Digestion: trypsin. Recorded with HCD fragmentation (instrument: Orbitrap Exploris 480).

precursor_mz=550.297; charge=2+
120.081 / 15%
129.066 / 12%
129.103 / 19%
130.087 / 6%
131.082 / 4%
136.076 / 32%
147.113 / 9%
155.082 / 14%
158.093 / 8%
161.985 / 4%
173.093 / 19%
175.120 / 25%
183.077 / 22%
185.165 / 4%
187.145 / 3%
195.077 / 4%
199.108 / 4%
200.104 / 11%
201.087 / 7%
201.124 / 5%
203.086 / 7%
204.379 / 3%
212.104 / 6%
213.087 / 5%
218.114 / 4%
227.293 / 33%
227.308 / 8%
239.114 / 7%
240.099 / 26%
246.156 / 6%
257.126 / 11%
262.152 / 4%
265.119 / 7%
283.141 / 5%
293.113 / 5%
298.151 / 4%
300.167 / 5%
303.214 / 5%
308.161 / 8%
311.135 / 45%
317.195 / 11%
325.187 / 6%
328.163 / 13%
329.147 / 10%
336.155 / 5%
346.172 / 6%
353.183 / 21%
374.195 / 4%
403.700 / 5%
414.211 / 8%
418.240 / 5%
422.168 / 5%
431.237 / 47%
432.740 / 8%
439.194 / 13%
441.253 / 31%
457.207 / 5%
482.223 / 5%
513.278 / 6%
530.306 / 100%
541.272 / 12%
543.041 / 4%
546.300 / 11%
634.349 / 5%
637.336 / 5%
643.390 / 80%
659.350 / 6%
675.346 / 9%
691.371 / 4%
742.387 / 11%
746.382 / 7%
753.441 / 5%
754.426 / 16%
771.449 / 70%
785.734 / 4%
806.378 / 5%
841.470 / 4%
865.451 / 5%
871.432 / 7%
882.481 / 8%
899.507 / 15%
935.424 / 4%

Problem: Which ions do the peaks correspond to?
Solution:
  175.120 y1+
  246.156 y2+
  317.195 y3+
  431.237 y4+
  530.306 y5+
  643.390 y6+
  771.449 y7+
  899.507 y8+
  201.087 b2+
  329.147 b3+
  457.207 b4+
  158.093 y1-NH3+
  300.167 y3-NH3+
  414.211 y4-NH3+
  513.278 y5-NH3+
  754.426 y7-NH3+
  882.481 y8-NH3+
  183.077 b2-H2O+
  311.135 b3-H2O+
  439.194 b4-H2O+
  173.093 a2+
  200.104 int(AQ)
  257.126 int(QQ)
  328.163 int(AQQ)

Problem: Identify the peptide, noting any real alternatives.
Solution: {"EAQQIVNAAR": 0.99}